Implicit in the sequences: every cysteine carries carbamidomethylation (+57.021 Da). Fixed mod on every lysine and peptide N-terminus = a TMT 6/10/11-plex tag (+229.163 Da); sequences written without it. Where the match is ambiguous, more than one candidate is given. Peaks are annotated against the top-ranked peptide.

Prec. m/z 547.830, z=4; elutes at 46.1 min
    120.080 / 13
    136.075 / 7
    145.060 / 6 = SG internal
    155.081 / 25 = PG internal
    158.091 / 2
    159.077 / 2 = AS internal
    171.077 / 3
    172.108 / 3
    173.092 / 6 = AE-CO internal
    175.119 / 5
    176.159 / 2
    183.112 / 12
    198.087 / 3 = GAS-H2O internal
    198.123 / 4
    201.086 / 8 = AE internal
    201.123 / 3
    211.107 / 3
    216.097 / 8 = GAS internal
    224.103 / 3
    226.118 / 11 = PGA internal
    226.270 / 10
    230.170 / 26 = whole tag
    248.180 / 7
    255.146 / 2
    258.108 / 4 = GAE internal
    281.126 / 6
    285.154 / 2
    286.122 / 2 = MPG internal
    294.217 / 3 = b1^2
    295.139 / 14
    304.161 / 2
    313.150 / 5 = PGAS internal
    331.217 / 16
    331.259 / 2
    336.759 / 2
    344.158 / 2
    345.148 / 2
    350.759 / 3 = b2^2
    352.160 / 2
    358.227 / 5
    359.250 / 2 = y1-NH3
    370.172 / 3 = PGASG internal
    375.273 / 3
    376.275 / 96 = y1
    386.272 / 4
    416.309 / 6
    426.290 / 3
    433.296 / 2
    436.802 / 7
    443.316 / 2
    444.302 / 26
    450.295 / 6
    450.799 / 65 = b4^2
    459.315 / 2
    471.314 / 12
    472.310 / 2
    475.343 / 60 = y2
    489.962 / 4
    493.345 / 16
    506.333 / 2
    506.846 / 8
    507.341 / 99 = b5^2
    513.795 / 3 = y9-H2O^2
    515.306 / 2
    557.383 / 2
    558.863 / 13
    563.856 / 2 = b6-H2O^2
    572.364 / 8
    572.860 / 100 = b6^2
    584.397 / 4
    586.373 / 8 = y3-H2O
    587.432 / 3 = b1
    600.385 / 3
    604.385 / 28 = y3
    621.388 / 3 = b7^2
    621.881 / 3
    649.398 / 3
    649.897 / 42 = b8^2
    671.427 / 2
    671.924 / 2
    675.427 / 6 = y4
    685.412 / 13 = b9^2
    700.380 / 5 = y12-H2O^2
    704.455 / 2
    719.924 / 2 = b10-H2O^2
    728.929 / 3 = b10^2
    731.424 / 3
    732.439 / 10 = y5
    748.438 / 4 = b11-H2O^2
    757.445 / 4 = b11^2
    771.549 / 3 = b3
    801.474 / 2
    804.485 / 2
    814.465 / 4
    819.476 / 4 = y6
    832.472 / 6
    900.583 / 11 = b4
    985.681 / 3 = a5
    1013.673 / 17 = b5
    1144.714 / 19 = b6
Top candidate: KIAELMPGASGAEVK (confidence 99%)
Molecular formula: C89[13C]12H173N20[15N]3O27S; Theoretical neutral mass: 2187.2906 Da; Bond coverage: 14 of 14; Organism: Homo sapiens

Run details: Sample species: Homo sapiens. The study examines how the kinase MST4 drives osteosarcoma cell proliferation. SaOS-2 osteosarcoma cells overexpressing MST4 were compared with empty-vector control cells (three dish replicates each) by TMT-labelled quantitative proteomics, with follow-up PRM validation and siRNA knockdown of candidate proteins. Cleavage enzyme: trypsin. Fragment spectra were generated by HCD and measured on Orbitrap Fusion.